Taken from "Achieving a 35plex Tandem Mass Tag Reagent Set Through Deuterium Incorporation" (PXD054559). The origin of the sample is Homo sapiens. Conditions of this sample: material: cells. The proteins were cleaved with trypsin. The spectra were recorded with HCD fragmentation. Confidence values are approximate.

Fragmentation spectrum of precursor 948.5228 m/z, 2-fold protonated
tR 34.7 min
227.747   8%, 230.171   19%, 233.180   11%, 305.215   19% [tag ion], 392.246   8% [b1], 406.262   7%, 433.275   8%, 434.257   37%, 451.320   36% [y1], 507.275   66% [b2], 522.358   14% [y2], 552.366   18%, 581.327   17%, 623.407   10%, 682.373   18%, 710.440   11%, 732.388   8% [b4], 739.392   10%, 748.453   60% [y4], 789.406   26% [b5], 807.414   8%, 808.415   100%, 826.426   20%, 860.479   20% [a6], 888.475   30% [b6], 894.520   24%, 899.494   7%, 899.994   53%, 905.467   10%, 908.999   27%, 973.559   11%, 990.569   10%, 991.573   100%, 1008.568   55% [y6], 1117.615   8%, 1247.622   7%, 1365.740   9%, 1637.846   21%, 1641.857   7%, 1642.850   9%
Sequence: [TMTpro]-SDPQGVPYPEAK[TMTpro]
Confidence: 99%
Alternative assignments: none in contention
Formula: C73[13C]14H136N16[15N]4O26
Calculated mass: 1895.0286 Da
Cleavages seen: 8 of 11
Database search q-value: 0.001
Protein: Heat shock protein 105 kDa (HSPH1, Q92598)
Residues: 447-458